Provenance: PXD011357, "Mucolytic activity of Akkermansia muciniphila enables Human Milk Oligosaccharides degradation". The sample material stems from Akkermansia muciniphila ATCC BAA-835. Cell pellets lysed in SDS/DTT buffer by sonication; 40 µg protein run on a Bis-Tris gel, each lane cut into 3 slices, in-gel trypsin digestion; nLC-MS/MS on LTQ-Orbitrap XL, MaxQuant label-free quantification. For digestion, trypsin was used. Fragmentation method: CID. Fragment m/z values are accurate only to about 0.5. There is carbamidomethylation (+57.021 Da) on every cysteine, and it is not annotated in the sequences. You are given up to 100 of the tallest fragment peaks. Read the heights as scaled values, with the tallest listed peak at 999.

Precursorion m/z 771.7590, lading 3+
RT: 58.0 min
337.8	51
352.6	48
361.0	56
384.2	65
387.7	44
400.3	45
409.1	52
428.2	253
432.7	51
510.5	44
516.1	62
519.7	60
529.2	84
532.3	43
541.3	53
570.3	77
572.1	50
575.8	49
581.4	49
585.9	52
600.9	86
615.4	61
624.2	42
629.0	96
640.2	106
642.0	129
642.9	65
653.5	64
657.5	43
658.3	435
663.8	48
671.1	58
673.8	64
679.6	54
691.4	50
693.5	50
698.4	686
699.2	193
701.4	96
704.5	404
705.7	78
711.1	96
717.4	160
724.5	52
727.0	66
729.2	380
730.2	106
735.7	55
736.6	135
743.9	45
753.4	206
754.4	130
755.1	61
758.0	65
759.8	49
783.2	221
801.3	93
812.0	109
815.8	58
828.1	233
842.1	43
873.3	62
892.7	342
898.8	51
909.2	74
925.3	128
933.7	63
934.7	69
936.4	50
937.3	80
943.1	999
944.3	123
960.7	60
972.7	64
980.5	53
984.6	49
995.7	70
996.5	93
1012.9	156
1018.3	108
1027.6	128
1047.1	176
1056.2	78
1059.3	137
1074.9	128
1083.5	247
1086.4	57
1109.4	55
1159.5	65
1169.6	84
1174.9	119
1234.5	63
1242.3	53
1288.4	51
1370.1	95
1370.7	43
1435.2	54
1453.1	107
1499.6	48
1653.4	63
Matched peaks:
428.2 → y4
529.2 → y5 +T
658.3 → y6 +E
729.2 → y7 +A
570.3 → b6
925.3 → b9 +ELL
996.5 → b10 +A
736.6 → b14^2
828.1 → b16^2 +LA
892.7 → b17^2 +E
1027.6 → b20^2 +TPA
640.2 → y6-H2O
1047.1 → y20-H2O^2
1074.9 → b21-H2O^2
730.2 → y7+i
Candidate: MAPQAAELLANFITLAETPALK
Match probability: 0.99
PTMs: none; Formula: C105H173N25O31S; Theoretical neutral mass: 2312.2450 Da; Explained intensity: 25%; Bonds covered: 9 of 21; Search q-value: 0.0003; Source protein: TPR repeat-containing protein (Amuc_0466, B2UNJ2); Residues: 512-533; Residues the ladder does not order: M1-A6, E7-L9, N11-T14, P19-A20, L21-K22